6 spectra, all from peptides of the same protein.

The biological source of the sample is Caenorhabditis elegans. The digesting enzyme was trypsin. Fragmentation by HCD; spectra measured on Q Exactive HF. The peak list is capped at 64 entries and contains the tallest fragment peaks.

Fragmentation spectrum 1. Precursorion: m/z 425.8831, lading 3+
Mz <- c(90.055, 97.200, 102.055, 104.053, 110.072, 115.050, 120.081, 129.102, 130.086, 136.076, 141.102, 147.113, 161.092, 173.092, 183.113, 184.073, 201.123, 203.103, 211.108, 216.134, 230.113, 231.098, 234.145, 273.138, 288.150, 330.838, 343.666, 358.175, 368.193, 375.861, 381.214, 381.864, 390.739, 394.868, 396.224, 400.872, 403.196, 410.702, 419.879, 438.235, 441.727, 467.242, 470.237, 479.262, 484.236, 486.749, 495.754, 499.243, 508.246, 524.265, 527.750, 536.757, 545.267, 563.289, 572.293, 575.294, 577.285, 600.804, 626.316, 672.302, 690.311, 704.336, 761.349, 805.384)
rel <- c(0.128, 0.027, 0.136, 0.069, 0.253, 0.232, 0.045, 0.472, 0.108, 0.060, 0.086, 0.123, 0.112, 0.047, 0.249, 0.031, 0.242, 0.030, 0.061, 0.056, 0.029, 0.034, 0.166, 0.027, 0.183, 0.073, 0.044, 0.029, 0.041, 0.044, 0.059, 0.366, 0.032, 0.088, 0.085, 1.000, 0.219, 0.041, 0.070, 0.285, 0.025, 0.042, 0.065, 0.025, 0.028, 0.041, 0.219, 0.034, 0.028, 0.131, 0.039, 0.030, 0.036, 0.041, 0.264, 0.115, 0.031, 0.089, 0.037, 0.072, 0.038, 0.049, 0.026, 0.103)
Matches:
* EVK(+114.04)TEHGFSK (confident)
Peaks accounted for: 147.113 = y1 +K; 234.145 = y2 +S; 381.214 = y3 +F; 438.235 = y4 +G; 575.294 = y5 +H; 288.150 = y5²⁺; 704.336 = y6 +E; 805.384 = y7 +T; 403.196 = y7²⁺; 524.265 = y8²⁺ +K(+114.04); 129.102 = y1-H2O; 130.086 = y1-NH3; 216.134 = y2-H2O; 343.666 = y6-H2O²⁺; 211.108 = b2-H2O; 410.702 = b6-H2O²⁺; 102.055 = a1; 201.123 = a2; 419.879 = precursor-H2O³⁺; 110.072 = imm(H); 120.081 = imm(F)

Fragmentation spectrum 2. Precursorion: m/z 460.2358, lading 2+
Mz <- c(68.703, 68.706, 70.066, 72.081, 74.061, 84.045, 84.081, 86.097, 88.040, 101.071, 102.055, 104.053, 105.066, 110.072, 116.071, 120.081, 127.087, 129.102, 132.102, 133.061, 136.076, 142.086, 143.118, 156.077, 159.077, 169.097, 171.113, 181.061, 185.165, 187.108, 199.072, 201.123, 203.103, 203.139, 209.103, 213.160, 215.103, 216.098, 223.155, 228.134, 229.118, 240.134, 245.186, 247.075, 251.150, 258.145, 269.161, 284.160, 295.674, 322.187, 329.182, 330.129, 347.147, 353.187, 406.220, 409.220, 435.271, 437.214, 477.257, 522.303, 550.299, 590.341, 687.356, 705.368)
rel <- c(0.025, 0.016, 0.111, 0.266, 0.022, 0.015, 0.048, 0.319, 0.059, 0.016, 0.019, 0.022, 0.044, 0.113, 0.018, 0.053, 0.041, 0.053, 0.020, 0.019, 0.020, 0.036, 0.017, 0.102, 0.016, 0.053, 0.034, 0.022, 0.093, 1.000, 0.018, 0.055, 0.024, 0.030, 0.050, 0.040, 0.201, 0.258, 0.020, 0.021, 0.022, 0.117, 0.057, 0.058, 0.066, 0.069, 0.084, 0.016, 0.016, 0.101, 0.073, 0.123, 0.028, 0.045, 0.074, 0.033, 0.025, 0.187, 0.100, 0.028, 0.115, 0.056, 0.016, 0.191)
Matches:
* DVDLAHIH (confident)
Peaks accounted for: 156.077 = y1 +H; 269.161 = y2 +I; 406.220 = y3 +H; 477.257 = y4 +A; 590.341 = y5 +L; 295.674 = y5²⁺; 705.368 = y6 +D; 353.187 = y6²⁺; 215.103 = b2 +DV; 330.129 = b3 +D; 251.150 = y2-H2O; 687.356 = y6-H2O; 88.040 = a1; 187.108 = a2; 201.123 = internal DL-CO; 209.103 = internal AH; 229.118 = internal DL; 322.187 = internal LAH; 435.271 = internal LAHI; 437.214 = internal DLAH; 72.081 = imm(V); 86.097 = imm(L/I); 110.072 = imm(H)

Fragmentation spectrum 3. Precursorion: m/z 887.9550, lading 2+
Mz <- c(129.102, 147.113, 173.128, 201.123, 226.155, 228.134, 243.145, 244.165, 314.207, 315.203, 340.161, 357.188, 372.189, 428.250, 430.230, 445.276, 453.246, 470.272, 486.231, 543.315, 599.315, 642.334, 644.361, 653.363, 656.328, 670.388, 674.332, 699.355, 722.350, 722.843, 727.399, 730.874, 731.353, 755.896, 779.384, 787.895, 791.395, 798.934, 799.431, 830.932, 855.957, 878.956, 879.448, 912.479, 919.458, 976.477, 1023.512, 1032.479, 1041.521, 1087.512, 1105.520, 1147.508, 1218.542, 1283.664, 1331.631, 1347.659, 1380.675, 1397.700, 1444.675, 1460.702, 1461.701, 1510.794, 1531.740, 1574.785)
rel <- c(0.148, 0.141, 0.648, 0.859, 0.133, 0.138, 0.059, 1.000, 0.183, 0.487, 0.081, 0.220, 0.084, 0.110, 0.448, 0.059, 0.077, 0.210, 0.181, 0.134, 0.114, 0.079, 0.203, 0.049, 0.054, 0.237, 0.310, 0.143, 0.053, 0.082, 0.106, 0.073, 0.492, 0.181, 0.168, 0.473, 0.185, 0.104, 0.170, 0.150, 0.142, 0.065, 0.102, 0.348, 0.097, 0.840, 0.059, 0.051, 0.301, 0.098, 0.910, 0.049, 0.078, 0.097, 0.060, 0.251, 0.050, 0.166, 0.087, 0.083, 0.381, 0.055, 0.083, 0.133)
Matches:
* TVINK(+114.04)EGQM(+15.99)TIDAPK (confident)
Peaks accounted for: 147.113 = y1 +K; 244.165 = y2 +P; 315.203 = y3 +A; 430.230 = y4 +D; 543.315 = y5 +I; 644.361 = y6 +T; 791.395 = y7 +M(+15.99); 919.458 = y8 +Q; 976.477 = y9 +G; 1105.520 = y10 +E; 1347.659 = y11 +K(+114.04); 674.332 = y11²⁺; 1461.701 = y12 +N; 731.353 = y12²⁺; 1574.785 = y13 +I; 787.895 = y13²⁺; 201.123 = b2 +TV; 314.207 = b3 +I; 428.250 = b4 +N; 670.388 = b5 +K(+114.04); 799.431 = b6 +E; 1460.702 = b12; 1531.740 = b13 +A; 129.102 = y1-H2O; 226.155 = y2-H2O; 727.399 = y7-CH4SO; 912.479 = y9-CH4SO; 1041.521 = y10-CH4SO; 1087.512 = y10-H2O; 1283.664 = y11-CH4SO; 642.334 = y11-CH4SO²⁺; 1397.700 = y12-CH4SO; 1444.675 = y12-NH3; 699.355 = y12-CH4SO²⁺; 722.843 = y12-NH3²⁺; 1510.794 = y13-CH4SO; 755.896 = y13-CH4SO²⁺; 779.384 = y13-NH3²⁺; 653.363 = b5-NH3; 173.128 = a2; 855.957 = precursor-CH4SO²⁺; 878.956 = precursor-H2O²⁺; 879.448 = precursor-NH3²⁺; 228.134 = internal IN; 357.188 = internal NK(+114.04); 372.189 = internal K(+114.04)E; 470.272 = internal INK(+114.04); 486.231 = internal NK(+114.04)E; 599.315 = internal INK(+114.04)E

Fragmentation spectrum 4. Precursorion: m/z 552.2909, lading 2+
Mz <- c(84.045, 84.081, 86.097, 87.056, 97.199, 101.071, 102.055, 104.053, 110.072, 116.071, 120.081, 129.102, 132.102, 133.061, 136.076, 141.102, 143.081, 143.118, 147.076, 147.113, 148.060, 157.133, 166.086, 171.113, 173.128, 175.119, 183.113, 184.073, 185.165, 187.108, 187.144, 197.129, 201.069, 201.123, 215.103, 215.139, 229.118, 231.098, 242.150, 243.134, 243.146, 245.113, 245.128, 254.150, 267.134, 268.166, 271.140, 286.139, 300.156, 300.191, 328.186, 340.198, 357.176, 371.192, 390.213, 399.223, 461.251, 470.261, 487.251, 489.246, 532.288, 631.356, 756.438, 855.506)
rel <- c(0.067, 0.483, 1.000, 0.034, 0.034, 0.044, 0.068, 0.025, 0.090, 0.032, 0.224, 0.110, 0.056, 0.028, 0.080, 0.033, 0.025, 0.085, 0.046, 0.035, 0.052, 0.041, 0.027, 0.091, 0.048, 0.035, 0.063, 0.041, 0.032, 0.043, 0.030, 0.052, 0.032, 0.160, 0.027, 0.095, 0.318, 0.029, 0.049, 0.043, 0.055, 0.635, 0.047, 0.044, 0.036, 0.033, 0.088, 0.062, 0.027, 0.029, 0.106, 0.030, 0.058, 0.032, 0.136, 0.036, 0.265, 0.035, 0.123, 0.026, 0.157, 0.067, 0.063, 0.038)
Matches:
* LDVAAFK(+114.04)PE (confident)
Peaks accounted for: 148.060 = y1 +E; 245.113 = y2 +P; 487.251 = y3 +K(+114.04); 229.118 = b2 +LD; 328.186 = b3 +V; 399.223 = b4 +A; 470.261 = b5 +A; 201.123 = a2; 300.191 = a3; 143.081 = internal AA; 143.118 = internal VA-CO; 171.113 = internal VA; 187.108 = internal DV-CO; 215.103 = internal DV; 242.150 = internal VAA; 286.139 = internal DVA; 340.198 = internal K(+114.04)P; 357.176 = internal DVAA; 390.213 = internal FK(+114.04); 461.251 = internal AFK(+114.04); 532.288 = internal AAFK(+114.04); 84.045 = imm(E-H2O); 86.097 = imm(L/I); 102.055 = imm(E); 120.081 = imm(F)

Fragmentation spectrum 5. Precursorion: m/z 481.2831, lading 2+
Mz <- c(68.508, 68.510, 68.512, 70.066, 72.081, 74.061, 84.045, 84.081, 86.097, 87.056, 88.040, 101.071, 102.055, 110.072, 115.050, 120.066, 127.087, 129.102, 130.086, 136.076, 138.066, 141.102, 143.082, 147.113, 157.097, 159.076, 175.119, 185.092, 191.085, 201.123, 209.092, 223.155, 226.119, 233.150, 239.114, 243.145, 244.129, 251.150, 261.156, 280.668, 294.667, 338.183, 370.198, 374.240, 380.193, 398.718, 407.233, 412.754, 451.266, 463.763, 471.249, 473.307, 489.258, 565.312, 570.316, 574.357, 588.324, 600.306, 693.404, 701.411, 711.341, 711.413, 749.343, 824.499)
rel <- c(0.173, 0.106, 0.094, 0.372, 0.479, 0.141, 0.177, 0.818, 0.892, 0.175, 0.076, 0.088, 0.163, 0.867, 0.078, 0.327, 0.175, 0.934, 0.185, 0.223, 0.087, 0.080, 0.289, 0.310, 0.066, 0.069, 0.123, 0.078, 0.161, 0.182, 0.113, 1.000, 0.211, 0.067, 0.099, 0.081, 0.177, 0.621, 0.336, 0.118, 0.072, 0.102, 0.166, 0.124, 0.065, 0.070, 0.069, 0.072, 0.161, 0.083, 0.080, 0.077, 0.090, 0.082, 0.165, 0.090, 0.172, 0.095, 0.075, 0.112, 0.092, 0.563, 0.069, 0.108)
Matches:
* HIHTVINK (confident)
Peaks accounted for: 147.113 = y1 +K; 261.156 = y2 +N; 374.240 = y3 +I; 473.307 = y4 +V; 574.357 = y5 +T; 711.413 = y6 +H; 824.499 = y7 +I; 412.754 = y7²⁺; 251.150 = b2 +HI; 489.258 = b4 +HT; 588.324 = b5 +V; 294.667 = b5²⁺; 701.411 = b6 +I; 129.102 = y1-H2O; 130.086 = y1-NH3; 243.145 = y2-H2O; 244.129 = y2-NH3; 693.404 = y6-H2O; 370.198 = b3-H2O; 471.249 = b4-H2O; 570.316 = b5-H2O; 223.155 = a2; 201.123 = internal TV; 239.114 = internal HT; 338.183 = internal HTV; 451.266 = internal IHTV; 72.081 = imm(V); 74.061 = imm(T); 84.081 = imm(K-NH3); 86.097 = imm(L/I); 87.056 = imm(N); 110.072 = imm(H)

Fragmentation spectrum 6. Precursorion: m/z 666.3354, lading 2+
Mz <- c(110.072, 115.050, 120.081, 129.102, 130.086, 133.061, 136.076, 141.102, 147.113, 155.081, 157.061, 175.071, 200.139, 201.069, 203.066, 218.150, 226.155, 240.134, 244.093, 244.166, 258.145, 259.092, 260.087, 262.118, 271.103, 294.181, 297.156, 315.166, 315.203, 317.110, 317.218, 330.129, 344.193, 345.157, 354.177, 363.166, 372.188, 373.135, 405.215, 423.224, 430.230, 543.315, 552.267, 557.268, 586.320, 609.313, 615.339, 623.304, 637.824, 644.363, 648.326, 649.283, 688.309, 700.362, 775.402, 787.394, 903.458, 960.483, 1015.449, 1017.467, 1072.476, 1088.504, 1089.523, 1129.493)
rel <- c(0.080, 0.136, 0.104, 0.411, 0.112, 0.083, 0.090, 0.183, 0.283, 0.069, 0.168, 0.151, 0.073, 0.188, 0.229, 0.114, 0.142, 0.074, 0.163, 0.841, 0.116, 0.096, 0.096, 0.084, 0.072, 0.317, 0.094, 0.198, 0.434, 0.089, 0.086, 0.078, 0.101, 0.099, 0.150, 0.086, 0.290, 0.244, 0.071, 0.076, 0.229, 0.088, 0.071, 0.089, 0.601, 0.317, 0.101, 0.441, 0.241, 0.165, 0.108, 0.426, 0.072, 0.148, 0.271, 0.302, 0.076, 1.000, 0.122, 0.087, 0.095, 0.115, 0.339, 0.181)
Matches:
* NKEGQMTIDAPK (confident)
Peaks accounted for: 147.113 = y1 +K; 244.166 = y2 +P; 315.203 = y3 +A; 430.230 = y4 +D; 543.315 = y5 +I; 644.363 = y6 +T; 775.402 = y7 +M; 903.458 = y8 +Q; 960.483 = y9 +G; 1089.523 = y10 +E; 609.313 = y11²⁺ +K; 372.188 = b3 +NKE; 557.268 = b5 +GQ; 688.309 = b6 +M; 1017.467 = b9 +TID; 1088.504 = b10 +A; 129.102 = y1-H2O; 130.086 = y1-NH3; 226.155 = y2-H2O; 354.177 = b3-H2O; 344.193 = a3; 240.134 = internal KE-H2O; 258.145 = internal KE; 297.156 = internal KEG-H2O; 315.166 = internal KEG

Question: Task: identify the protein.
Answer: Stress-induced protein 1 (sip-1, Q20363).

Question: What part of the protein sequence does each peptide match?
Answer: LDVAAFKPE (57-65), EVKTEHGFSK (83-92), DVDLAHIH (104-111), HIHTVINK (109-116), TVINKEGQMTIDAPK (112-126), NKEGQMTIDAPK (115-126).

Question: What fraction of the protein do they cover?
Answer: 42 of 159 residues covered (26%).